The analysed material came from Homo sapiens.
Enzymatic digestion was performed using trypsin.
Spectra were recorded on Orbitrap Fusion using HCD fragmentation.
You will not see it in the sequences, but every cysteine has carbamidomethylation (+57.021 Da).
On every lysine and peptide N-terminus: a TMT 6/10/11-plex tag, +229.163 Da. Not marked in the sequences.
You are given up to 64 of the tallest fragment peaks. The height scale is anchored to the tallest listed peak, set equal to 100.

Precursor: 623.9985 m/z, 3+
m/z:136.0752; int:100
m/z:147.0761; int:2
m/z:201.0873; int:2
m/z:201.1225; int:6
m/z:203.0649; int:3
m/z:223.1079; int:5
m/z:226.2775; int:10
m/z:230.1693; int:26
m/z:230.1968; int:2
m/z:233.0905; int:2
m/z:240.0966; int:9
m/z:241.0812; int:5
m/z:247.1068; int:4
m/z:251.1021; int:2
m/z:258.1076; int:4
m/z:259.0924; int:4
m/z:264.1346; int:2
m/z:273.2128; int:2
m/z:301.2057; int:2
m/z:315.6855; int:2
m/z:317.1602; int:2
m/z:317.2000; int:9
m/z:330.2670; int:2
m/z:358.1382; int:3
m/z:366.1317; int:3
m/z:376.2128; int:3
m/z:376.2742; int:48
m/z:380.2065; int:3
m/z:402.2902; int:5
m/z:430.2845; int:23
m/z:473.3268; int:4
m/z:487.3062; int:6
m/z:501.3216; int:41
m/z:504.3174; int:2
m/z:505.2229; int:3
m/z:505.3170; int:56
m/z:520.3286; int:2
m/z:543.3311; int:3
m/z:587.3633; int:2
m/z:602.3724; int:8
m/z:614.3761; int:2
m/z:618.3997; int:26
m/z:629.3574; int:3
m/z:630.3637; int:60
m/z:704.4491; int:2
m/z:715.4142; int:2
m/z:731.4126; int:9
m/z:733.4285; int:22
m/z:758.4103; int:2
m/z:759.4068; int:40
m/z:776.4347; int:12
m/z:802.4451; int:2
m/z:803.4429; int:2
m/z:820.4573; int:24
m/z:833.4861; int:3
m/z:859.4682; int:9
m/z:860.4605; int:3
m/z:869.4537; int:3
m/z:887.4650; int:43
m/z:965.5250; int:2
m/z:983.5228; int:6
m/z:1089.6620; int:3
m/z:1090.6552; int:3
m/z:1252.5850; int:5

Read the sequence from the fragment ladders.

The precursor at m/z 623.9985 with charge 3+ has a neutral mass of 1868.974 Da.

We read the y series from the C-terminus, starting from water plus a proton (19.018):
y1 376.2742: +357.2564 = K(+229.16)
y2 505.3170: +129.0428 = E
y3 618.3997: +113.0827 = L/I
y4 733.4285: +115.0288 = D
y5 820.4573: +87.0288 = S
y6 983.5228: +163.0655 = Y
End of the y ladder to MH+: 886.46 = a gap (residues unknown)

b ladder as read from the N-terminus, with a proton (1.007) as the base:
b1 317.2000: +316.1927 = S with the terminal +229.16
b2 430.2845: +113.0845 = L/I
b3 501.3216: +71.0371 = A
b4 630.3637: +129.0421 = E
b5 759.4068: +129.0431 = E
b6 887.4650: +128.0582 = Q
b? 1252.5850: +365.1200 = a gap (residues unknown)
Delta mass, final b ion to full peptide (MH+ minus water): 599.39 = a gap (residues unknown)

The spectrum matches SIAEEQYSDLEK, whose calculated mass is 1868.977 Da. These steps cannot tell L from I.

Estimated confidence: 99%
Identified fragments: 136.0752 -> imm. Y, 201.0873 -> internal AE, 203.0649 -> internal SD, 223.1079 -> internal YS-CO, 230.1693 -> intact tag, 233.0905 -> internal YS-H2O, 240.0966 -> internal EQ-H2O, 241.0812 -> internal EE-H2O, 251.1021 -> internal YS, 258.1076 -> internal EQ, 259.0924 -> internal EE, 317.2000 -> b1, 376.2742 -> y1, 402.2902 -> a2, 430.2845 -> b2, 473.3268 -> a3, 487.3062 -> y2-H2O, 501.3216 -> b3, 505.3170 -> y2, 602.3724 -> a4, 618.3997 -> y3, 630.3637 -> b4, 715.4142 -> y4-H2O, 731.4126 -> a5, 733.4285 -> y4, 759.4068 -> b5, 802.4451 -> y5-H2O, 803.4429 -> y5-H2O 13C, 820.4573 -> y5, 859.4682 -> a6, 869.4537 -> b6-H2O, 887.4650 -> b6, 983.5228 -> y6, 1252.5850 -> b9